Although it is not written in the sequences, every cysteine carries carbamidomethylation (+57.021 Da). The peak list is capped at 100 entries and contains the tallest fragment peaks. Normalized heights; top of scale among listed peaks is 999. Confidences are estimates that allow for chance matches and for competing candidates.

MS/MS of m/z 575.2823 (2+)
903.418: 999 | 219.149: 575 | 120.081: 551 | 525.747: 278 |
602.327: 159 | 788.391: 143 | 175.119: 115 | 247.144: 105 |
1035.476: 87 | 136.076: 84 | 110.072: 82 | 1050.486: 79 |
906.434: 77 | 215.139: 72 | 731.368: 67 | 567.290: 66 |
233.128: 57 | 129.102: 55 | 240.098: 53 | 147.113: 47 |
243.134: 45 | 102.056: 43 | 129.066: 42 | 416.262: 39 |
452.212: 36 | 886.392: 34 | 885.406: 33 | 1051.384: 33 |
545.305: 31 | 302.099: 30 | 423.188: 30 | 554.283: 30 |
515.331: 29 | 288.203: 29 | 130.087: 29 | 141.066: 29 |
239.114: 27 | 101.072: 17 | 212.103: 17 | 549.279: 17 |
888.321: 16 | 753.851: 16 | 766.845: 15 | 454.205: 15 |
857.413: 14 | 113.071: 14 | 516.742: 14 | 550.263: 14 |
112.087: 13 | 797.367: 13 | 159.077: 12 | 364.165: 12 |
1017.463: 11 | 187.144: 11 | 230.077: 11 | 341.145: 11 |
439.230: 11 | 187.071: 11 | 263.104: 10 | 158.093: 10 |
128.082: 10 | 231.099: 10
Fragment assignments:
- 903.418: y8
- 219.149: a2
- 120.081: Imm-F
- 525.747: y9(2+)
- 602.327: y5
- 788.391: y7
- 175.119: y1
- 247.144: b2
- 1050.486: y9
- 731.368: y6
- 102.056: Imm-E
- 416.262: y3
- 452.212: y8(2+)
- 886.392: y8-NH3
- 885.406: y8-H2O
- 545.305: y4
- 302.099: int. N(+0.98)GE
- 288.203: y2
- 101.072: Imm-Q
- 516.742: y9-H2O(2+)
- 112.087: Imm-R-NH3
- 159.077: int. GE-CO
- 187.071: int. GE
- 263.104: int. FN(+0.98)
- 158.093: y1-NH3
ID: VFN(+0.98)GEGEQIR (confidence 0.99)
PTMs: deamidation on N3
Formula: C49H76N14O18
Error: +3.3 ppm
Share of listed intensity explained: 74%
From protein: Zinc finger protein Helios (IKZF2, Q9UKS7)
Observed mass: 1148.550 Da
Residues the ladder does not order: none

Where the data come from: In terms of species, the sample is from Homo sapiens. Experimental condition: strain: U2OS; material: cells; method: Q Exactive HF; fraction: F1. For digestion, trypsin was used. Fragmentation | HCD.